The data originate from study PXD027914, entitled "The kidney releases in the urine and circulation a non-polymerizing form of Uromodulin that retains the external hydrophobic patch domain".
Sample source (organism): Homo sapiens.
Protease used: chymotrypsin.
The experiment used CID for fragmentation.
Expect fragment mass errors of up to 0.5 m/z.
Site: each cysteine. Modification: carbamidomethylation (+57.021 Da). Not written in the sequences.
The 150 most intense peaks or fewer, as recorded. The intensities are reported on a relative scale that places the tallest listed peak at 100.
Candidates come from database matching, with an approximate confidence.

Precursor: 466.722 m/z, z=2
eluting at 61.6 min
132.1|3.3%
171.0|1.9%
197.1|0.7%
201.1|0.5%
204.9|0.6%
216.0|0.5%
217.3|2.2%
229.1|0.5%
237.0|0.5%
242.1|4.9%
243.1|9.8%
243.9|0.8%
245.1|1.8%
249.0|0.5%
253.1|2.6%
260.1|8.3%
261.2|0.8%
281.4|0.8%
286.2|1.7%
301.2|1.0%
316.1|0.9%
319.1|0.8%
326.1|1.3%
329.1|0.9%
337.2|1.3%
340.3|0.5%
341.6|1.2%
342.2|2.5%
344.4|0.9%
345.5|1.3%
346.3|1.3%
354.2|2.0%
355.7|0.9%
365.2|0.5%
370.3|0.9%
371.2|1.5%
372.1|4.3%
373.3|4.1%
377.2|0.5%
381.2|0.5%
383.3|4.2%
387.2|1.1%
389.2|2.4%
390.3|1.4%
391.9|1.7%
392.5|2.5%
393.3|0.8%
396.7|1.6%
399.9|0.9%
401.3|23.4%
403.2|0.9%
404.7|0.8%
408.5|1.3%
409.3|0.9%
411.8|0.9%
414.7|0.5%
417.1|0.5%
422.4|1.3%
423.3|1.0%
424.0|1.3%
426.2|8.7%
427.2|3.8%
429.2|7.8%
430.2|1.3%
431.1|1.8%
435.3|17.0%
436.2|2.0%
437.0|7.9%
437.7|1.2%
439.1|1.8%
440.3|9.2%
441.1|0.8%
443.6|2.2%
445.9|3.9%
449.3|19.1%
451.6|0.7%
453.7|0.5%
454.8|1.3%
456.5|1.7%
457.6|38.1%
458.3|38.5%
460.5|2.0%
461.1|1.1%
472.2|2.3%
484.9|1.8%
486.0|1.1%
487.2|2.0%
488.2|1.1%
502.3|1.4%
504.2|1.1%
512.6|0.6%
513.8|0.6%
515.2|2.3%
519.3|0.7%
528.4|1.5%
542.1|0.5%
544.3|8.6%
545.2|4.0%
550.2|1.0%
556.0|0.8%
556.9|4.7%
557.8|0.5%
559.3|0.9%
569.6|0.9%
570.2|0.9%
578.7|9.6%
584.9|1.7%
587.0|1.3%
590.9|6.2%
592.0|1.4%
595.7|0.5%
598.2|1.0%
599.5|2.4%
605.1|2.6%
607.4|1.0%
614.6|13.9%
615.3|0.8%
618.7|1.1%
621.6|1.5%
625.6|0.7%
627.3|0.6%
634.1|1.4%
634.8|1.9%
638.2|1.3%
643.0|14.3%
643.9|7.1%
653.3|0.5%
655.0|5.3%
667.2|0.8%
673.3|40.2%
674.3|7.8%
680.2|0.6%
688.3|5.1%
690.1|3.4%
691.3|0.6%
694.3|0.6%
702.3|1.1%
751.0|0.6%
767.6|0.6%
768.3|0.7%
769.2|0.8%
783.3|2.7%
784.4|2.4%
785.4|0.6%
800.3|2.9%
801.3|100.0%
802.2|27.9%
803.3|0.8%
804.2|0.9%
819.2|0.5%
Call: FPPSDEQL, high, 99%
Modified residues: none
Formula: C42H61N9O15
Cleavages seen: 6 of 7
Peak labels:
ion	m/z
y1	132.1
y2-H2O	242.1
y2-NH3	243.1
y2	260.1
b3	342.2
y3-NH3	372.1
y3	389.2
b4	429.2
b4 isotope	430.2
precursor-H2O^2	457.6
y4-NH3	487.2
b5	544.3
b5 isotope	545.2
b6	673.3
b6 isotope	674.3
y6	688.3
b7-H2O	783.3
b7	801.3
b7 isotope	802.2